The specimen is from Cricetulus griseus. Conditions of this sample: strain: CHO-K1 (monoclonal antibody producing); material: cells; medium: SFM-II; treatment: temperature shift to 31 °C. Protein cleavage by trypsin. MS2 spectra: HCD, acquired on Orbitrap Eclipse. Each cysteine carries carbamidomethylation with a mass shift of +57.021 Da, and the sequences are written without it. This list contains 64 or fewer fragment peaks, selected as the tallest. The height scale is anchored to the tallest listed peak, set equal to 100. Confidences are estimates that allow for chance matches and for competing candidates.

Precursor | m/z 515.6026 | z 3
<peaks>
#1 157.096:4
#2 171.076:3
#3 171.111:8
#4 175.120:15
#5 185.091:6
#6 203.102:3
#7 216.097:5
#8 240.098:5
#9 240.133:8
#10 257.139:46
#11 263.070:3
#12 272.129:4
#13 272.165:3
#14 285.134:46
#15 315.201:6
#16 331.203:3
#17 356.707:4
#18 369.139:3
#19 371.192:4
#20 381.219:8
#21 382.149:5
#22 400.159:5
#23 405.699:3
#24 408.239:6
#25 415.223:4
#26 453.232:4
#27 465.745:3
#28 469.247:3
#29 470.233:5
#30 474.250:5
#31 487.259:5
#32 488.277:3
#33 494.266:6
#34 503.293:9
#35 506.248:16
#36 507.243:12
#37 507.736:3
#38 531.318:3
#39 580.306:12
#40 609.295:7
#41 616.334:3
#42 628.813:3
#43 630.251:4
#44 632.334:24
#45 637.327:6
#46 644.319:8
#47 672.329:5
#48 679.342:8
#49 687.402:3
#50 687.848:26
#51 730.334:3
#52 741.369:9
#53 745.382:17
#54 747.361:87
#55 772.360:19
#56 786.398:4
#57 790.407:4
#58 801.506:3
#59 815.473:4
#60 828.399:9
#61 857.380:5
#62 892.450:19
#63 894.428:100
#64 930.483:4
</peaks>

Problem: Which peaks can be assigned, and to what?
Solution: y12^2+ = 687.848, y10^2+ = 580.306, y12-17^2+ = 679.342, b2 = 171.111, y7^2+ = 408.239, y11^2+ = 637.327, b5-17 = 470.233, b5 = 487.259, y7 = 815.473, y8 = 930.483, y11-17^2+ = 628.813, y6 = 687.402, b3 = 272.165, b7 = 730.334, b5-18 = 469.247, y8^2+ = 465.745, y5 = 531.318

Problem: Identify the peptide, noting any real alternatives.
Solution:
1. GITNTQDQRPLSSK, very high, 99%
Likely interfering peptide: HFDETINR (2+), giving y1 = 175.120, b2 = 285.134, b3 = 400.159, y4 = 503.293, b5 = 630.251, y5 = 632.334, y6 = 747.361, b7 = 857.380, y7 = 894.428